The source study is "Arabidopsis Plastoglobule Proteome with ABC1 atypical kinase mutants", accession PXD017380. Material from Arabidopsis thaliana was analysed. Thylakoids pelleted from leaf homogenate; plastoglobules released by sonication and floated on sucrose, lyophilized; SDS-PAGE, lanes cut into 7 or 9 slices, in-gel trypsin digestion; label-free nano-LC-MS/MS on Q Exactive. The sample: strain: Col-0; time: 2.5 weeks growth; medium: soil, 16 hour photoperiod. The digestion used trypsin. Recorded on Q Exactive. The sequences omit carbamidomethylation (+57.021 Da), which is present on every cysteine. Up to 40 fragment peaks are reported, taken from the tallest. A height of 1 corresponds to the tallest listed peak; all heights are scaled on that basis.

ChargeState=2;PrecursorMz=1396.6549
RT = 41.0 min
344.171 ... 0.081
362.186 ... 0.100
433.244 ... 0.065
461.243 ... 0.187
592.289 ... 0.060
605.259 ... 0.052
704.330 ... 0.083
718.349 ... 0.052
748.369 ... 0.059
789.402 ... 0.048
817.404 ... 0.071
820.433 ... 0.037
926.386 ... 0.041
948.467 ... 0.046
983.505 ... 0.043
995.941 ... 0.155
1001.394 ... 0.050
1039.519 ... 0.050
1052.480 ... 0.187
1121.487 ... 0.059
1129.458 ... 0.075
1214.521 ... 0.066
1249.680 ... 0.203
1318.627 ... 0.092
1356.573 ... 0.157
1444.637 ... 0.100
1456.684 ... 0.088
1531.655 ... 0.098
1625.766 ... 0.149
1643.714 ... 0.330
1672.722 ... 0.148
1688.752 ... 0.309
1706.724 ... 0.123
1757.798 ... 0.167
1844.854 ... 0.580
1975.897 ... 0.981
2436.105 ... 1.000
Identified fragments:
1039.519  y10
1688.752  y15
1844.854  y17 +GV
1975.897  y18 +M
2436.105  y22
718.349  b7
817.404  b8 +V
948.467  b9 +M
461.243  int PTYV
Candidate sequences:
1. GADIPTYVMGVNEQDYGHDVANIISN, weak
Precursor neutral mass: 2791.295 Da